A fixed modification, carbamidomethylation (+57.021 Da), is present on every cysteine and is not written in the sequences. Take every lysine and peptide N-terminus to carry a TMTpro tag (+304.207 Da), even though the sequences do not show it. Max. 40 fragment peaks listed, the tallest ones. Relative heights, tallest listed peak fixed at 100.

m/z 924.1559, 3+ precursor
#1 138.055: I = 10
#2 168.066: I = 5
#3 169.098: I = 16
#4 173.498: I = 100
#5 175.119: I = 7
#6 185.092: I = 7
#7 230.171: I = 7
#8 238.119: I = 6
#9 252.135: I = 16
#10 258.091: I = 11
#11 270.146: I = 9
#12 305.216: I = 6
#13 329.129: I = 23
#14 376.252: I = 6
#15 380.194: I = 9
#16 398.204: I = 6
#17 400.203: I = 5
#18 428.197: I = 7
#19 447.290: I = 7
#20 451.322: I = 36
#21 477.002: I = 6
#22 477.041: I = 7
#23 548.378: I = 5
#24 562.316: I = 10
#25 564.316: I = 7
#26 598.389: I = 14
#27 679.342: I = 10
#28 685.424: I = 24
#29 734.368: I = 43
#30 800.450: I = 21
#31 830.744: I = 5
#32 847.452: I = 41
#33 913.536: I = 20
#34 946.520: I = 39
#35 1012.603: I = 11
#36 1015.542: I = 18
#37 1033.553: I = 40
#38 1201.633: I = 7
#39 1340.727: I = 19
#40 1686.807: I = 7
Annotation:
451.322 → y1 +K
598.389 → y2 +F
685.424 → y3 +S
800.450 → y4 +D
913.536 → y5 +L
1012.603 → y6 +V
1340.727 → y9 +PCA
376.252 → b1 +A
447.290 → b2 +A
562.316 → b3 +D
734.368 → b5 +GD
847.452 → b6 +L
946.520 → b7 +V
1033.553 → b8 +S
1201.633 → b10 +PA
1015.542 → b8-18
169.098 → internal PA
185.092 → internal SP
252.135 → internal PAT-18
258.091 → internal PC
270.146 → internal PAT
329.129 → internal PCA
398.204 → internal PATQ
428.197 → internal PCAV
305.216 → whole tag
Candidates:
1) AADGDLVSPATQPCAVLDSFK (confident)
Explained intensity: 70%
Cleavages seen: 15 of 20
Protein: Gamma-taxilin (Txlng, Q8BHN1)
Protein positions: 463-483
Precursor neutral mass: 2769.446 Da
Order not shown by the fragments: G4-D5, P9-A10, T11-Q12, P13-A15

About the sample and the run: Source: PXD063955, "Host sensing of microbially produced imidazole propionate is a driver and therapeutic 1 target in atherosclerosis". The sample is from Mus musculus. Enzymatic digestion was performed using trypsin. Fragmentation was carried out by HCD, with Orbitrap Fusion as the instrument.